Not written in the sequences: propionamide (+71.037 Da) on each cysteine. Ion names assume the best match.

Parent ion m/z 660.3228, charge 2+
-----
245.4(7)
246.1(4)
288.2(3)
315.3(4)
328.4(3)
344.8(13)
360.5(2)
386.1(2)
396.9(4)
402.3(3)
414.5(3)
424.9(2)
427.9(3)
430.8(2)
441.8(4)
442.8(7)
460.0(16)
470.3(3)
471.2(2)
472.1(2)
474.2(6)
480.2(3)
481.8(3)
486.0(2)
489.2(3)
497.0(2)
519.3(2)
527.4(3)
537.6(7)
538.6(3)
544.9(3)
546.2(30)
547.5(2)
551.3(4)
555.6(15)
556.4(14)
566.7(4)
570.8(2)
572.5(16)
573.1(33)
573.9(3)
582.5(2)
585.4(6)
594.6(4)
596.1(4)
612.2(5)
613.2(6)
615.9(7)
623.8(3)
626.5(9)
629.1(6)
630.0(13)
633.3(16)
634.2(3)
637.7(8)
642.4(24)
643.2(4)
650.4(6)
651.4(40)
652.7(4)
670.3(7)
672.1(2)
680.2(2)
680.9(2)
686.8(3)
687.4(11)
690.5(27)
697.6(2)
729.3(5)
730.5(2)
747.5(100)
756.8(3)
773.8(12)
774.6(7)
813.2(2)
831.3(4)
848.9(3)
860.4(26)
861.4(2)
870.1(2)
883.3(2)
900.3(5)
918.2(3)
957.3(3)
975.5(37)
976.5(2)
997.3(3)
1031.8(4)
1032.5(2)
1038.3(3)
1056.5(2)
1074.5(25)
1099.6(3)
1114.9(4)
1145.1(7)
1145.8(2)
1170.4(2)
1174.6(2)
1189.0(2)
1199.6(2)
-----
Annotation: 288.2 is y2, 402.3 is y3, 489.2 is y4, 546.2 is y5, 633.3 is y6, 690.5 is y7, 747.5 is y8, 860.4 is y9, 975.5 is y10, 1074.5 is y11, 246.1 is b2, 460.0 is b4, 573.1 is b5, 687.4 is b7, 831.3 is b9, 729.3 is y8-H2O, 957.3 is y10-H2O, 1056.5 is y11-H2O, 556.4 is b5-NH3, 612.2 is b6-H2O, 613.2 is b6-NH3, 670.3 is b7-NH3, 900.3 is b10-H2O, 651.4 is parent-H2O^2, 634.2 is y6 iso1, 861.4 is y9 iso1, 976.5 is y10 iso1
Proposed peptide: MNVDLGGSGSNLR (0.99)
Modified residues: none
Share of listed intensity explained: 57%
Backbone bonds with an ion: 10 of 12
Precursor neutral mass: 1318.631 Da

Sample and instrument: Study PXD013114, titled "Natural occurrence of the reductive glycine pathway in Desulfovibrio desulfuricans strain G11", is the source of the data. Origin (species): Desulfovibrio falkowii. The sample: strain: G11 (DSM 7057); material: cells; medium: heterotrophic (acetate/H2/CO2/sulphate); time: late exponential phase. The digest was prepared with trypsin. Fragmentation was carried out by CID, with LTQ Orbitrap as the instrument. Fragment masses are of low resolution, good to about 0.5 m/z.